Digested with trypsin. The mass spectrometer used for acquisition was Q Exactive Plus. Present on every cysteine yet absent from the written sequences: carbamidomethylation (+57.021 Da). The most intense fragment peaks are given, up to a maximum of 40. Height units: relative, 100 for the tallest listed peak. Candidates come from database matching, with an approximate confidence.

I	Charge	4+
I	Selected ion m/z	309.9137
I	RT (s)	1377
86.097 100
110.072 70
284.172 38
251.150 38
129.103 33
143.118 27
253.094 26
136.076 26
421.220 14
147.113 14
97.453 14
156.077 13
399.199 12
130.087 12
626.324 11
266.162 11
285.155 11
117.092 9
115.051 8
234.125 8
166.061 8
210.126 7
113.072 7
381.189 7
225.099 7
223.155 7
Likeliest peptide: LHSTATGGIDHK (confidence 99%)
Modifications: none | Elemental formula: C52H85N17O18 | Calculated monoisotopic mass: 1235.6258 Da | Precursor error: -0.1 ppm | Share of listed intensity explained: 78% | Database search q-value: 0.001 | Observed mass: 1235.626 Da | Order taken from the database: L1-H2, S3-T6, G8-I9
Assigned peaks:
86.097 → imm. L/I
110.072 → imm. H
284.172 → y(2)
251.150 → b(2)
129.103 → y(1)-18
253.094 → internal DH
421.220 → b(4)-18
147.113 → y(1)
399.199 → y(3)
130.087 → y(1)-17
626.324 → y(6)
266.162 → y(2)-18
285.155 → y(5)^2
115.051 → internal GG
381.189 → y(3)-18
225.099 → internal HS
223.155 → a(2)